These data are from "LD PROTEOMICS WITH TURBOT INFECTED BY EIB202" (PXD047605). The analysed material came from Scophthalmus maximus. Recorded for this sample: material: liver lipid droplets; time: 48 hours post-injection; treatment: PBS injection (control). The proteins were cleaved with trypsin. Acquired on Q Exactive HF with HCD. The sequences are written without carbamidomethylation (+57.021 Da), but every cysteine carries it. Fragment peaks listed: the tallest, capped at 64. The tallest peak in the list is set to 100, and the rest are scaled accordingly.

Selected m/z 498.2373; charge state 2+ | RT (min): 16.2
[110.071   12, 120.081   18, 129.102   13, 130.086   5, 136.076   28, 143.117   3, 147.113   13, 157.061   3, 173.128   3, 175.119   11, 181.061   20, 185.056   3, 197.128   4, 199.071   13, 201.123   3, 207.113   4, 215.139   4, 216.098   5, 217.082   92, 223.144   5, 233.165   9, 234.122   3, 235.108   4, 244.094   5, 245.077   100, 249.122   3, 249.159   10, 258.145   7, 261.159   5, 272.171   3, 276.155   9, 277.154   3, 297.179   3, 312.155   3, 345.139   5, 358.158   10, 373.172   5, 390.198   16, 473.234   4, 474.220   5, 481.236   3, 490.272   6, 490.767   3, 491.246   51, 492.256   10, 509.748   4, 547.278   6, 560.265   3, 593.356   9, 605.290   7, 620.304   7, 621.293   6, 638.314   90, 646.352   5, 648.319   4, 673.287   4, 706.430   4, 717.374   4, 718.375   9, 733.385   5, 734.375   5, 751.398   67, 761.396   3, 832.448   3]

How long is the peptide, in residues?
8 amino acid residues.

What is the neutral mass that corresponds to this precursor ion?
M = (m/z − 1.00728) × 2 = 994.460 Da.

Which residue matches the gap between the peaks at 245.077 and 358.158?
The residue matching the gap of 113.081 is leucine or isoleucine (L/I), residue mass 113.084.

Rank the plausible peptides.
DELFTNEK
Certainty: very high, 99%

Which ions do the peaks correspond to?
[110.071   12 ?, 120.081   18 imm(F), 129.102   13 y1-H2O, 130.086   5 y1-NH3, 136.076   28 ?, 143.117   3 ?, 147.113   13 y1, 157.061   3 ?, 173.128   3 ?, 175.119   11 ?, 181.061   20 ?, 185.056   3 ?, 197.128   4 ?, 199.071   13 ?, 201.123   3 ?, 207.113   4 ?, 215.139   4 ?, 216.098   5 int(TN), 217.082   92 a2, 223.144   5 ?, 233.165   9 int(LF-CO), 234.122   3 ?, 235.108   4 ?, 244.094   5 int(NE), 245.077   100 b2, 249.122   3 int(FT), 249.159   10 ?, 258.145   7 y2-H2O, 261.159   5 int(LF), 272.171   3 ?, 276.155   9 y2, 277.154   3 ?, 297.179   3 ?, 312.155   3 ?, 345.139   5 int(TNE), 358.158   10 b3, 373.172   5 y3-NH3, 390.198   16 y3, 473.234   4 y4-H2O, 474.220   5 y4-NH3, 481.236   3 ?, 490.272   6 ?, 490.767   3 ?, 491.246   51 y4, 492.256   10 ?, 509.748   4 ?, 547.278   6 ?, 560.265   3 ?, 593.356   9 ?, 605.290   7 ?, 620.304   7 y5-H2O, 621.293   6 y5-NH3, 638.314   90 y5, 646.352   5 ?, 648.319   4 ?, 673.287   4 ?, 706.430   4 ?, 717.374   4 ?, 718.375   9 ?, 733.385   5 y6-H2O, 734.375   5 y6-NH3, 751.398   67 y6, 761.396   3 ?, 832.448   3 ?]